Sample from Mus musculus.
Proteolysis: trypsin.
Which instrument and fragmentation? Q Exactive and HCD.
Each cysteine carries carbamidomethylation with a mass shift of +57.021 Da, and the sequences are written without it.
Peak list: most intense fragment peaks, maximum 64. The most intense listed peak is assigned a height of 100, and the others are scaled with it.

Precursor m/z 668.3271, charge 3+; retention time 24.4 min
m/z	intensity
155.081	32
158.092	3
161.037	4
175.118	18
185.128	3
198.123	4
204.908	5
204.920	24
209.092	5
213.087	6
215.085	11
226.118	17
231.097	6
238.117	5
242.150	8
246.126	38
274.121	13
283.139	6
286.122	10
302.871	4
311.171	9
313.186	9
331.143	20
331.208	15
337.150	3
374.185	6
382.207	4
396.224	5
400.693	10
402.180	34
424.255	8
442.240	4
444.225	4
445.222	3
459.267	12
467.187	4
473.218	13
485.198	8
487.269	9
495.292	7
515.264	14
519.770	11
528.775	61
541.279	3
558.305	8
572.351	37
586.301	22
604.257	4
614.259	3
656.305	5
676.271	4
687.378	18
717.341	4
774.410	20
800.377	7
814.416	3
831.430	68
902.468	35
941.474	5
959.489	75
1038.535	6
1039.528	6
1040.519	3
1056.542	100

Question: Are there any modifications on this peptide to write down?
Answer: No, none.

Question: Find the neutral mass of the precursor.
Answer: 2001.959 Da [(m/z − 1.00728) × 3].

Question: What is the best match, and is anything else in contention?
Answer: CIGAIAMTEPGAGSDLQGVR
Confidence: high, 99%

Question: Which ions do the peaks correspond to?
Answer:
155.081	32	internal PG
158.092	3	y1-NH3
161.037	4	?
175.118	18	y1
185.128	3	internal AI
198.123	4	?
204.908	5	?
204.920	24	?
209.092	5	?
213.087	6	internal TE-H2O
215.085	11	?
226.118	17	internal PGA
231.097	6	internal TE
238.117	5	?
242.150	8	internal LQ
246.126	38	a2
274.121	13	b2
283.139	6	internal PGAG
286.122	10	?
302.871	4	?
311.171	9	?
313.186	9	internal GAIA
331.143	20	b3
331.208	15	y3
337.150	3	?
374.185	6	a4
382.207	4	?
396.224	5	?
400.693	10	?
402.180	34	b4
424.255	8	?
442.240	4	y4-NH3
444.225	4	?
445.222	3	?
459.267	12	y4
467.187	4	?
473.218	13	?
485.198	8	internal PGAGSD
487.269	9	a5
495.292	7	?
515.264	14	b5
519.770	11	y11-H2O^2
528.775	61	y11^2
541.279	3	?
558.305	8	a6
572.351	37	y5
586.301	22	b6
604.257	4	?
614.259	3	?
656.305	5	?
676.271	4	?
687.378	18	y6
717.341	4	b7
774.410	20	y7
800.377	7	b8-H2O
814.416	3	?
831.430	68	y8
902.468	35	y9
941.474	5	y10-H2O
959.489	75	y10
1038.535	6	y11-H2O
1039.528	6	?
1040.519	3	?
1056.542	100	y11